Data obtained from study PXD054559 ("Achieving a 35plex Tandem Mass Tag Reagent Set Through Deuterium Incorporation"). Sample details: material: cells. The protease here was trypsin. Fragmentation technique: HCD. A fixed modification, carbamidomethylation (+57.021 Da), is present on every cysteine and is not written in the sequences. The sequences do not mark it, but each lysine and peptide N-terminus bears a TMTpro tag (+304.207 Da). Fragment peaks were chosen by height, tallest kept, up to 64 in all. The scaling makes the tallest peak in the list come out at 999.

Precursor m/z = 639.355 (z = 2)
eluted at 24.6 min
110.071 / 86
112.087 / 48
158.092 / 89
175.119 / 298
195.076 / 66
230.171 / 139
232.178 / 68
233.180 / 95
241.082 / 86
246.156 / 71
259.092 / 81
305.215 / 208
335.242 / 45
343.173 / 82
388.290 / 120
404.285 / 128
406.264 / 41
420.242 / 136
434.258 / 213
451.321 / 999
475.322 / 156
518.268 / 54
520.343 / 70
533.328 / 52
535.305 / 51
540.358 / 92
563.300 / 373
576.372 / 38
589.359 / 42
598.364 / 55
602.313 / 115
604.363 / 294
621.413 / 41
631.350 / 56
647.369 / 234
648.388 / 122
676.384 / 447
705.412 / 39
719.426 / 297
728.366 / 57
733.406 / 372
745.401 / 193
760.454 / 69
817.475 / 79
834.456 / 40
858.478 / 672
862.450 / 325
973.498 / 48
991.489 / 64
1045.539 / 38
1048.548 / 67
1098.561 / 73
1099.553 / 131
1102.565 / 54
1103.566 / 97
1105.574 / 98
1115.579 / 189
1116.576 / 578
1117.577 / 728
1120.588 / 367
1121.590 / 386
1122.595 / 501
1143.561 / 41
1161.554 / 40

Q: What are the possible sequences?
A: DLNLGTNAR
P(correct): 90%
Other candidates: none in contention

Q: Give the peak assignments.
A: 112.087 (immonium R-NH3), 158.092 (y1-NH3), 175.119 (y1), 246.156 (y2), 305.215 (tag ion), 343.173 (y3-NH3), 420.242 (b1), 518.268 (y5), 533.328 (b2), 631.350 (y6), 647.369 (b3), 728.366 (y7-NH3), 745.401 (y7), 760.454 (b4), 817.475 (b5), 858.478 (y8)

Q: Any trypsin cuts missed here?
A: The peptide contains none.